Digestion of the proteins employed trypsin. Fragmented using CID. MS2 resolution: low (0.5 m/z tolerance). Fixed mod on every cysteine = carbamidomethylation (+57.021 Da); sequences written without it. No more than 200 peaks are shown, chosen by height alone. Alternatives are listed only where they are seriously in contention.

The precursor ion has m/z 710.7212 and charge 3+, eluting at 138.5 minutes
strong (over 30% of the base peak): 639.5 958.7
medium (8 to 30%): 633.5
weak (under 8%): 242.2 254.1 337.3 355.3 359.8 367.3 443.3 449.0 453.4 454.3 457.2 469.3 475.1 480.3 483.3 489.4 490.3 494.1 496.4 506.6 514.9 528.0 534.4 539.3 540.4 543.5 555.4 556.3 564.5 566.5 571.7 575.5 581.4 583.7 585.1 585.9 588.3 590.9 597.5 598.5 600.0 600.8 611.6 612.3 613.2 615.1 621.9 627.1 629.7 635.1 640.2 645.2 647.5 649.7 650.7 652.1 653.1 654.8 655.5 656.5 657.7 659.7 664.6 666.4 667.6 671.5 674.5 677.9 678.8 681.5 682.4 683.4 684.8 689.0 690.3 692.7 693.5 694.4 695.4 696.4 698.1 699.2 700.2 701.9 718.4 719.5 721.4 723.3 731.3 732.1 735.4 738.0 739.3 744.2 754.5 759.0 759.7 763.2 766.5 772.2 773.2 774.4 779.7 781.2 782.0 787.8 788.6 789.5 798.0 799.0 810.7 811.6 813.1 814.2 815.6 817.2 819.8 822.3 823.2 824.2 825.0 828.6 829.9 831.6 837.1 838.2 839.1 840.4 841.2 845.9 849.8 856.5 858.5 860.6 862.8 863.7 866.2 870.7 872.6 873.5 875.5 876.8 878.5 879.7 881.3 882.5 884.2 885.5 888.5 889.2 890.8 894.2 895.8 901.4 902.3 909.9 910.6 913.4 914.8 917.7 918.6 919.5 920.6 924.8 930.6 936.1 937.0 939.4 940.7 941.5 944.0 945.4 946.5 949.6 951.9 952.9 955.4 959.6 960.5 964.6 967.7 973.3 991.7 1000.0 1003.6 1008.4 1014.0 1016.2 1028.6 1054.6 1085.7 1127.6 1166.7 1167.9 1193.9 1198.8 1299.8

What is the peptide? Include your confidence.
VDPYLR(+10.01)PLYDGLYTVLGR(+10.01)
P(correct): 0.99
Runners-up: none

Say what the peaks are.
355.3 -> y3+; 454.3 -> y4+; 555.4 -> y5+; 718.4 -> y6+; 640.2 -> y11++; 689.0 -> y12++; 772.2 -> y13++; 828.6 -> y14++; 958.7 -> y16++; 639.5 -> y16+++; 677.9 -> y17+++; 650.7 -> b11++; 788.6 -> b13++; 949.6 -> y16-H2O++; 633.5 -> y16-H2O+++; 936.1 -> b16-H2O++; 556.3 -> y5+ iso1; 719.5 -> y6+ iso1